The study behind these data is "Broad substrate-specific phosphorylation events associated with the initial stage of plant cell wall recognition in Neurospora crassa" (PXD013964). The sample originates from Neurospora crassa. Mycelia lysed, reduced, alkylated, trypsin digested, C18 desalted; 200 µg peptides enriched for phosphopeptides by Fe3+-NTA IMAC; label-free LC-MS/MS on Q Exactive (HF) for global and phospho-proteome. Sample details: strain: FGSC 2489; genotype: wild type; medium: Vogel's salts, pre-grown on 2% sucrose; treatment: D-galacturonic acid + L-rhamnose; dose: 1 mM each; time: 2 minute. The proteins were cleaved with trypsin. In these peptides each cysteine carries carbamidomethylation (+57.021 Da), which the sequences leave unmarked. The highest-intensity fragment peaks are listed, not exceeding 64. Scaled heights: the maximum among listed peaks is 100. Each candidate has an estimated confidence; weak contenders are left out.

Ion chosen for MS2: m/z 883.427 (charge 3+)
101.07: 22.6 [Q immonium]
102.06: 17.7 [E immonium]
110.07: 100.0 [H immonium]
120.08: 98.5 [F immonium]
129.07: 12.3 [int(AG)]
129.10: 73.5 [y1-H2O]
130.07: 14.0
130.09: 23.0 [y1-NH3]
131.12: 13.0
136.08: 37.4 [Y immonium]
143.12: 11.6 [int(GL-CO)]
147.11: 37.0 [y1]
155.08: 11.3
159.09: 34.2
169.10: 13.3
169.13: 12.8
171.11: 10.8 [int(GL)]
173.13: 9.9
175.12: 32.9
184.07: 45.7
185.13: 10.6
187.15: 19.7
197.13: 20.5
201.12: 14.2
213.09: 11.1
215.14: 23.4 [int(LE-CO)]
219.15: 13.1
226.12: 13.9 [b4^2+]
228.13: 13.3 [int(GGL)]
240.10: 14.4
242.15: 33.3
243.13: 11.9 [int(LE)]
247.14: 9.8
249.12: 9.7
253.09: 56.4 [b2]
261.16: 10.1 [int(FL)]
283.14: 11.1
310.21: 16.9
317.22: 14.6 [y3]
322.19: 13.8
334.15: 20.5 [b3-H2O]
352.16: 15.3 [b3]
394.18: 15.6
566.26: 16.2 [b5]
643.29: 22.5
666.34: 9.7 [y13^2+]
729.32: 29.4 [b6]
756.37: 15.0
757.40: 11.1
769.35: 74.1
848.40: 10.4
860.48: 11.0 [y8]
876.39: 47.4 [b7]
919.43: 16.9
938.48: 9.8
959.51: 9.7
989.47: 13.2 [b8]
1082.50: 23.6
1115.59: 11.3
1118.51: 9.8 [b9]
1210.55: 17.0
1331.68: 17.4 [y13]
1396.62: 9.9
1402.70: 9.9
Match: HDVVDYFLEQAGGLEDKNTAEGLK (good, 90%)
Modifications: none
Theoretical neutral mass: 2647.2766 Da
Explained intensity: 55%
Source protein: Uncharacterized protein (NCU01121, Q1K766)
Organism: Neurospora crassa
Order not fixed by the main ion series: H1-D2, Q10-A11, G12-D16, K17-E21, G22-L23